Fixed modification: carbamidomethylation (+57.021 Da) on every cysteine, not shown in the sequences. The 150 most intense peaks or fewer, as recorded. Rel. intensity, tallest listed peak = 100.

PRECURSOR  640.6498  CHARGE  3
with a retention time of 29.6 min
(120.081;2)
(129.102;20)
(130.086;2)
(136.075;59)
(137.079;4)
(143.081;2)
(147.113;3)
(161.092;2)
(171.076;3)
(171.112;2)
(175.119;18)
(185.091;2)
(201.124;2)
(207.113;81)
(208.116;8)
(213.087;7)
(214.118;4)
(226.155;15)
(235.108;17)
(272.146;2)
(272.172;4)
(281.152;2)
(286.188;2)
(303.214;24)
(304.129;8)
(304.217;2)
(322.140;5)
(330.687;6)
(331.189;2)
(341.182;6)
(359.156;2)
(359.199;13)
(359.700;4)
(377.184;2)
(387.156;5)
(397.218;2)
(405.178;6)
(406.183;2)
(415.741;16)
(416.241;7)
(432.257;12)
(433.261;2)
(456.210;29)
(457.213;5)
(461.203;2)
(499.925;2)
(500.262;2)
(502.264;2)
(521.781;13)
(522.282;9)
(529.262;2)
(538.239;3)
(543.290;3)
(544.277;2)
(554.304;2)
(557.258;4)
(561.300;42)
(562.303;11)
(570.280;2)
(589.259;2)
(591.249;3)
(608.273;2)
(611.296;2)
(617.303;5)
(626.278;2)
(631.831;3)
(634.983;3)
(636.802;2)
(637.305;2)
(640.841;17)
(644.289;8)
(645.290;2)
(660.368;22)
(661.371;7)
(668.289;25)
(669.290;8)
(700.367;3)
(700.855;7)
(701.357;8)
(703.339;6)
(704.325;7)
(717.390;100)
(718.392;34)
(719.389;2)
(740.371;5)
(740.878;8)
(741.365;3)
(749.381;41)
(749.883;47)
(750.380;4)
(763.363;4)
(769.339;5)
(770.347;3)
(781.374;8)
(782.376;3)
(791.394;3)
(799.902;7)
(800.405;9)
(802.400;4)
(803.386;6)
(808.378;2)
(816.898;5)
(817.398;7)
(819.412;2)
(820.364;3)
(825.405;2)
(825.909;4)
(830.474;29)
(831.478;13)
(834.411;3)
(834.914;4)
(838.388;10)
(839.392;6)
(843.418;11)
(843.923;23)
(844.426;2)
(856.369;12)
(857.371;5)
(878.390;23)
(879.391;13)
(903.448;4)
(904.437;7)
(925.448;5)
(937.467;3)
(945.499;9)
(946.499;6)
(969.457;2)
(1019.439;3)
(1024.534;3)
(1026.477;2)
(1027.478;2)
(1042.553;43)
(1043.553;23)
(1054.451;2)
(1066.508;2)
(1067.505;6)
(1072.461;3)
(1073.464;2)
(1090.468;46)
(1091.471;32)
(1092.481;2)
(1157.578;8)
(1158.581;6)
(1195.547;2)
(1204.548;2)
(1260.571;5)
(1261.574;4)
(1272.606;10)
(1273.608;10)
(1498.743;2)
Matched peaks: 175.119 is y1 +R, 303.214 is y2 +K, 432.257 is y3 +E, 561.300 is y4 +E, 281.152 is y4 2+, 660.368 is y5 +V, 330.687 is y5 2+, 717.390 is y6 +G, 359.199 is y6 2+, 830.474 is y7 +L, 415.741 is y7 2+, 945.499 is y8 +D, 1042.553 is y9 +P, 521.781 is y9 2+, 1157.578 is y10 +D, 1272.606 is y11 +D, 636.802 is y11 2+, 700.855 is y12 2+ +K, 749.381 is y13 2+ +P, 799.902 is y14 2+ +T, 843.418 is y15 2+ +S, 235.108 is b2 +AY, 322.140 is b3 +S, 763.363 is b7, 878.390 is b8 +D, 1090.468 is b10 +PD, 1260.571 is b12 +LG, 286.188 is y2-NH3, 543.290 is y4-H2O, 544.277 is y4-NH3, 272.146 is y4-H2O 2+, 700.367 is y6-NH3, 1024.534 is y9-H2O, 740.371 is y13-H2O 2+, 791.394 is y14-NH3 2+, 834.411 is y15-H2O 2+, 834.914 is y15-NH3 2+, 304.129 is b3-H2O, 405.178 is b4-H2O, 1072.461 is b10-H2O, 207.113 is a2, 171.112 is int(LG), 185.091 is int(DP-CO), 213.087 is int(DP), 226.155 is int(PK), 341.182 is int(PKD), 359.156 is int(KDD), 456.210 is int(PKDD), 668.289 is int(PKDDPD), 136.075 is imm(Y), 137.079 is imm(Y) isotope, 208.116 is a2 isotope, 304.217 is y2 isotope, 331.189 is y5 2+ isotope, 359.700 is y6 2+ isotope, 406.183 is b4-H2O isotope, 416.241 is y7 2+ isotope, 433.261 is y3 isotope, 457.213 is int(PKDD) isotope, 522.282 is y9 2+ isotope, 562.303 is y4 isotope, 637.305 is y11 2+ isotope, 661.371 is y5 isotope, 669.290 is int(PKDDPD) isotope, 701.357 is y12 2+ isotope, 718.392 is y6 isotope, 719.389 is y6 2nd isotope, 740.878 is y13-H2O 2+ isotope, 749.883 is y13 2+ isotope, 750.380 is y13 2+ 2nd isotope, 800.405 is y14 2+ isotope, 831.478 is y7 isotope, 879.391 is b8 isotope, 946.499 is y8 isotope, 1043.553 is y9 isotope, 1073.464 is b10-H2O isotope, 1091.471 is b10 isotope, 1092.481 is b10 2nd isotope, 1158.581 is y10 isotope, 1261.574 is b12 isotope, 1273.608 is y11 isotope
Best candidate: AYSTPKDDPDLGVEEKR, 99%
Modified residues: none
Formula: C82H130N22O31
Protein: Ascorbate transporter (KIW84_045294, A0A9D4XMV0)
Species: Pisum sativum

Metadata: Material from Lathyrus oleraceus was analysed. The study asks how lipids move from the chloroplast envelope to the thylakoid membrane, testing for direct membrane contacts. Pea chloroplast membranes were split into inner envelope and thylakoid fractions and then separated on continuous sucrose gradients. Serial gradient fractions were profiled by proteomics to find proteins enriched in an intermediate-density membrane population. Experimental condition: material: chloroplast membrane fraction; extract: sucrose gradient membrane fraction, in-gel tryptic digest. Cleaved with trypsin. Acquired on Orbitrap Eclipse.